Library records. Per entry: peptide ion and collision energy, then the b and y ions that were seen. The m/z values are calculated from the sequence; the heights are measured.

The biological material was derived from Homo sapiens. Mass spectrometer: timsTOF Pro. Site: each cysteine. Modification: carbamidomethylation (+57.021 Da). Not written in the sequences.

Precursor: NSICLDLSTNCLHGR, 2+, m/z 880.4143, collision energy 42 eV
1445.66   74 "y12"
1285.63   62 "y11"
1278.55   55 "b11"
1172.55   54 "y10"
1057.52   75 "y9"
944.44   44 "y8"
903.42   81 "b8"
857.40   62 "y7"
756.36   20 "y6"
703.31   83 "b6"
642.31   53 "y5"
588.28   69 "b5"
482.28   58 "y4"
475.20   32 "b4"
369.20   100 "y3"
315.17   56 "b3"
202.08   95 "b2"

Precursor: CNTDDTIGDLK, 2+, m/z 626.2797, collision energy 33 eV
977.48   100 "y9"
876.43   49 "y8"
761.40   56 "y7"
491.16   41 "b4"
432.25   8 "y4"
260.20   54 "y2"

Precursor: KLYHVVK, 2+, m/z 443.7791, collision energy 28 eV
758.46   100 "y6"
740.45   36 "b6"
645.37   57 "y5"
641.38   23 "b5"
542.31   41 "b4"
482.31   29 "y4"
405.25   30 "b3"
345.25   55 "y3"

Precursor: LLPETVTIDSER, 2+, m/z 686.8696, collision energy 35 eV
1146.56   54 "y10"
1049.51   41 "y9"
920.47   100 "y8"
867.52   27 "b8"
819.42   41 "y7"
720.35   59 "y6"
619.30   33 "y5"
506.22   83 "y4"
391.19   74 "y3"
324.23   77 "b3"